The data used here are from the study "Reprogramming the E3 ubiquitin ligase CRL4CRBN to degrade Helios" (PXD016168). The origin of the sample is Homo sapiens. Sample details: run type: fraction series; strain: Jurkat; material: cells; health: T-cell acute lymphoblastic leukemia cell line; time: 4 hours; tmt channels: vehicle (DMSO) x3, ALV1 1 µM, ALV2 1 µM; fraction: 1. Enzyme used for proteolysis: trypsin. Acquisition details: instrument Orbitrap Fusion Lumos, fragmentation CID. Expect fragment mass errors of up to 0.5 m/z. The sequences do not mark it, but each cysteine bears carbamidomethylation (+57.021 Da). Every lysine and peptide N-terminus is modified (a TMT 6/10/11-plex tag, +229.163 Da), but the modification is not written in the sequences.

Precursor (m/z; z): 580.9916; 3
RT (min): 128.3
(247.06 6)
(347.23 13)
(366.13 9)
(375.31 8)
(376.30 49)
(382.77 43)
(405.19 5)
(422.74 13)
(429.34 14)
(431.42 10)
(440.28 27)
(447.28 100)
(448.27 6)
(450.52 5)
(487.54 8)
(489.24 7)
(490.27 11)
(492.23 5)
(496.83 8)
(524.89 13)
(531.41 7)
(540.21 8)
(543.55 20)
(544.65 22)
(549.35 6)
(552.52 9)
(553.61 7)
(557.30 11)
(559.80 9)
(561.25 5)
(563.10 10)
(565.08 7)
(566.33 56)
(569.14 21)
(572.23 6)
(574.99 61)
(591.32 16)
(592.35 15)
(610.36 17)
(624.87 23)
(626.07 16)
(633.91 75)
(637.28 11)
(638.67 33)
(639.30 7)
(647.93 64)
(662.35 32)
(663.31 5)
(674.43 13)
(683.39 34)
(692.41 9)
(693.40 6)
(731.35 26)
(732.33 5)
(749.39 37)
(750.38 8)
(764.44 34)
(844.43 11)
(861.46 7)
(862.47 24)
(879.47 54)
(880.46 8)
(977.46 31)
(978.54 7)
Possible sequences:
* DFVASIDAT[Dehydrated]YAK, probability 90%
PTMs: dehydration on T9; Mass error: +1.7 ppm; Share of listed intensity explained: 70%; Cleavages seen: 10 of 11; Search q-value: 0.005; Source protein: DNA replication licensing factor MCM3 (MCM3, P25205); Protein's organism: Homo sapiens; Precursor neutral mass: 1739.953 Da
Fragment matches: 447.28 [y2]; 647.93 [b10^2]; 574.99 [parent-H2O^3]; 566.33 [b9^2]; 879.47 [y6]; 376.30 [y1]; 382.77 [y5^2]; 749.39 [b5]; 764.44 [y5]; 683.39 [b11^2]; 662.35 [b4]; 977.46 [b7]; 440.28 [y6^2]; 731.35 [b5-H2O]; 862.47 [b6]; 610.36 [y3]; 591.32 [b3]; 429.34 [y2-H2O]; 422.74 [b6-H2O^2]; 524.89 [b8^2]; 674.43 [b11-H2O^2]; 347.23 [y4^2]; 844.43 [b6-H2O]; 557.30 [b9-H2O^2]; 880.46 [y6 iso1]; 750.38 [b5 iso1]; 375.31 [b5^2]; 540.21 [y8^2]; 496.83 [y7^2]; 531.41 [y8-H2O^2]; 978.54 [b7 iso1]; 489.24 [b7^2]; 861.46 [y6-H2O]; 448.27 [y2 iso1]; 492.23 [b2]; 732.33 [b5-H2O iso1]; 663.31 [b4 iso1]